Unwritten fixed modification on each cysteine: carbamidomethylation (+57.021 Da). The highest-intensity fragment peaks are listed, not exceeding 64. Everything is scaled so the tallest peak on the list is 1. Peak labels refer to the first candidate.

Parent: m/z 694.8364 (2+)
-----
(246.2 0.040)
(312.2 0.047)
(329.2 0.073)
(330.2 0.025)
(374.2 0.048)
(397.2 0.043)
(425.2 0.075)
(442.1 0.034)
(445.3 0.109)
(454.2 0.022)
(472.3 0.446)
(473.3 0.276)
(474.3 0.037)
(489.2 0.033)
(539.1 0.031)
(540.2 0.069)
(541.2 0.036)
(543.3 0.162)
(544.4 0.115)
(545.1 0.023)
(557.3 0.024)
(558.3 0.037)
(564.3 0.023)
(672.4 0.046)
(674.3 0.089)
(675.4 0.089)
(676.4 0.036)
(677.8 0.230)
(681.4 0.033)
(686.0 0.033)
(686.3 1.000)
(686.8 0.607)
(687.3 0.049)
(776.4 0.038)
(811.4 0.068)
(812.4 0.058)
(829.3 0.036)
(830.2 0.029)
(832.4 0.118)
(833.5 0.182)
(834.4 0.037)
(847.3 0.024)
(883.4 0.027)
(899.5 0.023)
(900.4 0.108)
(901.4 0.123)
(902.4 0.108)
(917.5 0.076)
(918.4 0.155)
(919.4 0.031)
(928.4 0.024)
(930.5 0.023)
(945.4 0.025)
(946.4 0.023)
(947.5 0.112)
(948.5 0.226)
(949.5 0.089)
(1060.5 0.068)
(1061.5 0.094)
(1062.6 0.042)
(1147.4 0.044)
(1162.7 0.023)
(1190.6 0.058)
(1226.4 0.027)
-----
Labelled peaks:
246.2 → y2 +VK
472.3 → y4 +PE
543.3 → y5 +A
674.3 → y6 +M
832.4 → y8 +GT
947.5 → y9 +D
1060.5 → y10 +I
329.2 → b3 +QAE
442.1 → b4 +I
557.3 → b5 +D
917.5 → b9
930.5 → y9-NH3
312.2 → b3-NH3
425.2 → b4-NH3
540.2 → b5-NH3
899.5 → b9-H2O
900.4 → b9-NH3
686.0 → parent-H2O++
686.8 → parent-NH3++
Interpretation: QAEIDGTMAPEVK, 0.99
Mods: none | Mass error: -5.1 ppm | Explained intensity: 36% | Bond coverage: 7 of 12 | Source protein: Uncharacterized protein (AB1Y20_004177, A0AB34J760) | Location: 71-83 | Taxon: Prymnesium parvum | Observed mass: 1387.658 Da

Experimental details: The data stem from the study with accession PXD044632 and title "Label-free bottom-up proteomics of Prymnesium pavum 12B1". This sample is of Prymnesium parvum origin. Recorded for this sample: strain: 12B1; material: lyophilized cell pellet; extract: tryptic peptides (urea/SDS lysate). Proteolytic enzyme: trypsin. Fragmentation by CID; spectra measured on Orbitrap Fusion. Fragment tolerance: 0.5 m/z.